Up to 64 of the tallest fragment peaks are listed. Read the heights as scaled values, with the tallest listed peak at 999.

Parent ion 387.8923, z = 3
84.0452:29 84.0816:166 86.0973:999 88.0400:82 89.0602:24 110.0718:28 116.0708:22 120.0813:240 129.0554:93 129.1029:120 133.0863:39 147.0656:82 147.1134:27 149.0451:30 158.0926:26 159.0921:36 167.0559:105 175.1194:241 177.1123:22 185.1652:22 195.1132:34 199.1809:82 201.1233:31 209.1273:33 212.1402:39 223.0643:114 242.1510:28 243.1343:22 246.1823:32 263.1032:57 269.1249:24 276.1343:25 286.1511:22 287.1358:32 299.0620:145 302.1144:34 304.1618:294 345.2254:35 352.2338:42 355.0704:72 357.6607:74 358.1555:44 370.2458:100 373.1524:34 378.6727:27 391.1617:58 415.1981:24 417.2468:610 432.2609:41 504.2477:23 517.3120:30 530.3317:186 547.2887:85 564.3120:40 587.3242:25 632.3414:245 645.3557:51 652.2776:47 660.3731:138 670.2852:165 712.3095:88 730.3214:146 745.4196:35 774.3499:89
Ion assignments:
175.1194: y1 +R
304.1618: y2 +E
417.2468: y3 +L
209.1273: y3^2
530.3317: y4 +I
645.3557: y5 +D
370.2458: b3 +KIQ
517.3120: b4 +F
632.3414: b5 +D
745.4196: b6 +I
158.0926: y1-NH3
286.1511: y2-H2O
287.1358: y2-NH3
352.2338: b3-H2O
177.1123: b3-NH3^2
242.1510: int IQ
243.1343: int LE
263.1032: int FD
276.1343: int QF
391.1617: int QFD
504.2477: int IQFD
84.0452: Imm-E-H2O
84.0816: Imm-K-NH3
86.0973: Imm-L/I
88.0400: Imm-D
120.0813: Imm-F
Best hit: KIQFDILER
Certainty: 99%
Mods: none; Molecular formula: C53H88N14O15; Monoisotopic mass: 1160.6554 Da; Precursor mass error: -0.2 ppm; Intensity explained: 61%; Backbone bonds with an ion: 6 of 8; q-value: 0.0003

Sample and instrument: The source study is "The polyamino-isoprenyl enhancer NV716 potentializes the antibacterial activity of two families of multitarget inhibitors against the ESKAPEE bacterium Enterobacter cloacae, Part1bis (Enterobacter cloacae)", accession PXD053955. Sample source (organism): Enterobacter cloacae. Sample details: strain: ATCC 23355; material: cell lysate; extract: streptavidin enrichment of click-labelled proteins. Peptides were produced with trypsin as the protease. Acquisition was done on Q Exactive Plus. Fragment peaks have been charge-reduced to 1+ wherever their charge could be determined.